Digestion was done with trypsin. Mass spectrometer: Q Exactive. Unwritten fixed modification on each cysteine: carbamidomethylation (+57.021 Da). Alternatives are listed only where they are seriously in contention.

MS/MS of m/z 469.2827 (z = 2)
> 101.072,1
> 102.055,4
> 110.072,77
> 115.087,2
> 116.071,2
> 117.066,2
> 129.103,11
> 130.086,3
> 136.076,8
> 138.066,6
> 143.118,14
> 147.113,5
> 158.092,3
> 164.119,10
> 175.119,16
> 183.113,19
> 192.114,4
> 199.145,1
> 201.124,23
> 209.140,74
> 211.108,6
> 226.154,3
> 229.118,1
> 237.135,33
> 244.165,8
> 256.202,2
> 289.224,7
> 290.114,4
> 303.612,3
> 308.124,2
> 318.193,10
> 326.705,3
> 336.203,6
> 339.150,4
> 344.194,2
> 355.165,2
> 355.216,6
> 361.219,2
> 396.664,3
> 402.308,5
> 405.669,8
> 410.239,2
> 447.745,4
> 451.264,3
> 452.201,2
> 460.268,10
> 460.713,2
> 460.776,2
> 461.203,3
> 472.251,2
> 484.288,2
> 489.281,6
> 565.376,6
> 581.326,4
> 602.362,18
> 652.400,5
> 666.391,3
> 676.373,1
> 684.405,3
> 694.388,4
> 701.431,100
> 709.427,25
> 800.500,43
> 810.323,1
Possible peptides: {"HVVLQSVR": "almost certain, 99%"}
PTMs: none; Calculated mass: 936.5505 Da; Explained intensity: 61%; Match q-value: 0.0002; Observed mass: 936.551 Da; Stretches of unproven order: S6-V7
Labelled peaks: y1 175.119, y3 361.219, y4 489.281, y5 602.362, y6 701.431, y7 800.500, b2 237.135, b3 336.203, y1-NH3 158.092, y3-NH3 344.194, y4-NH3 472.251, y6-NH3 684.405, b3-H2O 318.193, a2 209.140, int VV 199.145, Imm-Q 101.072, Imm-H 110.072